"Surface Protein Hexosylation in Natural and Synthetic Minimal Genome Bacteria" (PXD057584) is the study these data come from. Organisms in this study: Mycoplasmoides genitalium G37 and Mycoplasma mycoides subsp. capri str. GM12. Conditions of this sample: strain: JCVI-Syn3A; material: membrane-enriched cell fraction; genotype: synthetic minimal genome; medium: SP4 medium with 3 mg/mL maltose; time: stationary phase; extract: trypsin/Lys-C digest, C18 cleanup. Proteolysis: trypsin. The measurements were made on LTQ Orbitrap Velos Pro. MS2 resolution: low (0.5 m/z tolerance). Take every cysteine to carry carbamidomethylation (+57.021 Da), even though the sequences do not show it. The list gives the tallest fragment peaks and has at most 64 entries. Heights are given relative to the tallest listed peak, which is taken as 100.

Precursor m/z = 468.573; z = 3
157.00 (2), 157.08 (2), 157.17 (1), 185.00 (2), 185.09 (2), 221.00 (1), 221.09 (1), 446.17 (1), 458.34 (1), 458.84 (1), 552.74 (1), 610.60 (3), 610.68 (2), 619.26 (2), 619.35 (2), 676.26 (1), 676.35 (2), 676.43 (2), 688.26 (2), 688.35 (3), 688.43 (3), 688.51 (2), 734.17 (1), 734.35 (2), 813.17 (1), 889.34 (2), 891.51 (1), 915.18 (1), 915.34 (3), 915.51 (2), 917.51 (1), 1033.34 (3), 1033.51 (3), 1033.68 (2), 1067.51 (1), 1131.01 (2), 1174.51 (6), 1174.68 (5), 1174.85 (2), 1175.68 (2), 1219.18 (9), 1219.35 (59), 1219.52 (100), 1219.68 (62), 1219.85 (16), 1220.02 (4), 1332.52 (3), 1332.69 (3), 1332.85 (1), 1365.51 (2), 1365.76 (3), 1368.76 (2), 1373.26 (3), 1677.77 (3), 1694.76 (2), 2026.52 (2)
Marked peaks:
- 185.00: b2
- 610.60: y9++
- 1033.51: y8
- 1219.52: y9
- 1332.69: y10
Ranking:
#1 ALWEIEEEEKK | likely, 65%
#2 something else | long shot, 35%